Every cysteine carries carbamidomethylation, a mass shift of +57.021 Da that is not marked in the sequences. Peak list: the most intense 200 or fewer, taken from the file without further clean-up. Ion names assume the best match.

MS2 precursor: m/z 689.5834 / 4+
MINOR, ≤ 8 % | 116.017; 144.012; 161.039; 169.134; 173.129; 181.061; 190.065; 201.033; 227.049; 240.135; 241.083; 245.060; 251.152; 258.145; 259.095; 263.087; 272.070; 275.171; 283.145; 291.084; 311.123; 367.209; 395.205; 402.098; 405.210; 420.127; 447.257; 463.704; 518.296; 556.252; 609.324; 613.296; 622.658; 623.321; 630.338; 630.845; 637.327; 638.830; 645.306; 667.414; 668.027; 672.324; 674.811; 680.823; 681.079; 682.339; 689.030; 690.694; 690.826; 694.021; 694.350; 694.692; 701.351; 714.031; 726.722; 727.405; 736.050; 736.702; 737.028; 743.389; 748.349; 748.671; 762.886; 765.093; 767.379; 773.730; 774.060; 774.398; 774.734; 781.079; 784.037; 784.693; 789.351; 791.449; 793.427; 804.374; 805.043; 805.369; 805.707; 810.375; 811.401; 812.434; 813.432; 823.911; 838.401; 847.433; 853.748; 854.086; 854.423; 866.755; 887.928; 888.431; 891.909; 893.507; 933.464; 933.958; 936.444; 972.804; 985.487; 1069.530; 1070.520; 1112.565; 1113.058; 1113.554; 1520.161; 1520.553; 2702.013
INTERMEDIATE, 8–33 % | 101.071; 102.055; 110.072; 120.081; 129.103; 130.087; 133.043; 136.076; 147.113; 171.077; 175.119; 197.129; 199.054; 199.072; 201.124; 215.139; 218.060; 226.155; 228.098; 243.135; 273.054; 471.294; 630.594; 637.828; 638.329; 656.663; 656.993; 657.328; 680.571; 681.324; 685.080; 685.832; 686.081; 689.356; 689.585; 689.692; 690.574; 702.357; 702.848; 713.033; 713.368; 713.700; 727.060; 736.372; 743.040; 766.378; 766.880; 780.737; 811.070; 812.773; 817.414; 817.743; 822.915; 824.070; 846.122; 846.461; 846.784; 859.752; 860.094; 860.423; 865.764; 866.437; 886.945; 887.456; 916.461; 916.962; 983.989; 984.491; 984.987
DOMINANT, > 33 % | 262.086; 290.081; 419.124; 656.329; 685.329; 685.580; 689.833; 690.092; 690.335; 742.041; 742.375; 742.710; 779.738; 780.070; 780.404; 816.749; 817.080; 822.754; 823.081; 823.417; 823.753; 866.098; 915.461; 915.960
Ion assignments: 175.119 = y1 | 405.210 = y3 | 518.296 = y4 | 847.433 = y7 | 637.828 = y11²⁺ | 766.378 = y13²⁺ | 822.915 = y14²⁺ | 886.945 = y15²⁺ | 915.461 = y16²⁺ | 983.989 = y17²⁺ | 656.329 = y17³⁺ | 694.021 = y18³⁺ | 713.033 = y19³⁺ | 1112.565 = y20²⁺ | 742.041 = y20³⁺ | 779.738 = y21³⁺ | 822.754 = y22³⁺ | 865.764 = y23³⁺ | 290.081 = b2 | 419.124 = b3 | 789.351 = b7 | 463.704 = b8²⁺ | 556.252 = b10²⁺ | 272.070 = b2-H2O | 133.043 = a1 | 262.086 = a2 | 685.080 = p-H2O⁴⁺ | 685.329 = p-NH3⁴⁺ | 689.585 = p⁴⁺ | 173.129 = internal-LS-CO | 197.129 = internal-LT-H2O | 201.124 = internal-LS | 215.139 = internal-LT | 240.135 = internal-LSG-H2O | 241.083 = internal-EE-H2O | 243.135 = internal-EL | 251.152 = internal-LH | 258.145 = internal-LSG | 259.095 = internal-EE | 395.205 = internal-SGLH | 101.071 = Q immonium | 102.055 = E immonium | 110.072 = H immonium | 263.087 = a2+i | 291.084 = b2+i | 420.127 = b3+i | 638.329 = y11²⁺+i | 638.830 = y11²⁺+2i | 656.663 = y17³⁺+i | 656.993 = y17³⁺+2i | 657.328 = y17³⁺+3i | 685.580 = p-NH3⁴⁺+i | 685.832 = p-NH3⁴⁺+2i | 686.081 = p-NH3⁴⁺+3i | 689.833 = p⁴⁺+i | 694.350 = y18³⁺+i | 713.368 = y19³⁺+i | 713.700 = y19³⁺+2i | 714.031 = y19³⁺+3i | 742.375 = y20³⁺+i | 742.710 = y20³⁺+2i | 743.040 = y20³⁺+3i | 766.880 = y13²⁺+i | 767.379 = y13²⁺+2i | 780.070 = y21³⁺+i | 780.404 = y21³⁺+2i | 780.737 = y21³⁺+3i | 823.081 = y22³⁺+i | 823.417 = y22³⁺+2i | 823.753 = y22³⁺+3i | 866.098 = y23³⁺+i | 866.437 = y23³⁺+2i | 915.960 = y16²⁺+i | 916.461 = y16²⁺+2i | 916.962 = y16²⁺+3i | 984.491 = y17²⁺+i | 984.987 = y17²⁺+2i | 985.487 = y17²⁺+3i | 1113.058 = y20²⁺+i | 1113.554 = y20²⁺+2i
Candidate: CEELSGLHGQLQEARAENSQLTER - high, 99%
Modified residues: only the fixed ones; Calculated monoisotopic mass: 2754.2991 Da; Error: +1.9 ppm; Matched intensity: 66%; Bond coverage: 16 of 23; Protein match: Ribosome-binding protein 1 (RRBP1, Q9P2E9); Residues: 933-956; Order taken from the database: Q12-E13, A14-E17, N18-Q20, T22-E23

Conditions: The sample originates from Homo sapiens. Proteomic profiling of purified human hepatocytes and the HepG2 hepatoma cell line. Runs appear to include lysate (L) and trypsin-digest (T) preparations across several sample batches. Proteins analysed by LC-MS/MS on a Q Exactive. Conditions of this sample: method: Q Exactive, LC-MS/MS. Proteins were cut into peptides with trypsin. Which fragmentation method? HCD.